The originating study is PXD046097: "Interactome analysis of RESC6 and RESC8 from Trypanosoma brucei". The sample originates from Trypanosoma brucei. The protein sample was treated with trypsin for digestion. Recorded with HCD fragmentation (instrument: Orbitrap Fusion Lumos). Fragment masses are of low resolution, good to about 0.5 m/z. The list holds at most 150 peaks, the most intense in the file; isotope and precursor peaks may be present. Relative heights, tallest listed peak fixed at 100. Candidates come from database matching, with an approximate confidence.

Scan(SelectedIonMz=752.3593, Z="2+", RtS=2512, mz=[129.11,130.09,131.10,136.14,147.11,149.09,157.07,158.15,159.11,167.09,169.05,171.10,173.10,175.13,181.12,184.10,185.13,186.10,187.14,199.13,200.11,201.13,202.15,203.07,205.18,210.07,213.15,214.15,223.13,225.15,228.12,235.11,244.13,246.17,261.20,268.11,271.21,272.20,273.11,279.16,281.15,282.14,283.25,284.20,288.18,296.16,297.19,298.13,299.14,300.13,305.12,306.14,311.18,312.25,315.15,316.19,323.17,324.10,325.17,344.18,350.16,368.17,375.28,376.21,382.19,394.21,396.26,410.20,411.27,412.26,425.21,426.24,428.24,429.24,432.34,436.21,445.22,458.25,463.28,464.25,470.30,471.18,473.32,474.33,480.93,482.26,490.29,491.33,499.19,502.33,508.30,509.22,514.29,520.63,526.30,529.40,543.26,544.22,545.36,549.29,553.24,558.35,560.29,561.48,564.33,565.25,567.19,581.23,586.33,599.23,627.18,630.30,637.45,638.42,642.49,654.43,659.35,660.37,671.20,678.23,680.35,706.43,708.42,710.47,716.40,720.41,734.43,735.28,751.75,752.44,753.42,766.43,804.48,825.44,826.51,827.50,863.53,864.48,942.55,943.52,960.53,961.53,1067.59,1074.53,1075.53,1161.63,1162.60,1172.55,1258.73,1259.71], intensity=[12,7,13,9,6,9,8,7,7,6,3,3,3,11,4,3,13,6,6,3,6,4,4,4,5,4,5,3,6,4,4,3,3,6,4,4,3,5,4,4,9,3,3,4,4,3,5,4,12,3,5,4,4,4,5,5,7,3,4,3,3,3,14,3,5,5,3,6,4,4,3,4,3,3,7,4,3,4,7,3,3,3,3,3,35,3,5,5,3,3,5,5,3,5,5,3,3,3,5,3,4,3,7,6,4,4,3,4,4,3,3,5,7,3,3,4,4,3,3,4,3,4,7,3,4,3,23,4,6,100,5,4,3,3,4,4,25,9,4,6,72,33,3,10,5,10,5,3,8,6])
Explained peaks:
m/z 175.13: y1 +R
m/z 288.18: y2 +L
m/z 375.28: y3 +S
m/z 490.29: y4 +D
m/z 637.45: y5 +F
m/z 766.43: y6 +E
m/z 863.53: y7 +P
m/z 432.34: y7^2+
m/z 960.53: y8 +P
m/z 480.93: y8^2+
m/z 1074.53: y9 +N
m/z 1161.63: y10 +S
m/z 1258.73: y11 +P
m/z 246.17: b3 +SGT
m/z 544.22: b6 +PSN
m/z 157.07: y1-18
m/z 271.21: y2-17
m/z 473.32: y4-17
m/z 942.55: y8-18
m/z 943.52: y8-17
m/z 228.12: b3-18
m/z 325.17: b4-18
m/z 526.30: b6-18
m/z 720.41: b8-18
m/z 376.21: y3 13C
m/z 638.42: y5 13C
m/z 864.48: y7 13C
m/z 961.53: y8 13C
m/z 1075.53: y9 13C
m/z 1162.60: y10 13C
m/z 1259.71: y11 13C
Suggested sequence: SGTPSNPPEFDSLR, probability 0.99
Mods: none | Theoretical neutral mass: 1502.7001 Da | Cleavages seen: 11 of 13 | Protein: Hypothetical predicted multi-pass transmembrane protein (Tb08.11J15.871, Q57YK2) | Residues: 136-149 | Species: Trypanosoma brucei | Observed mass: 1502.704 Da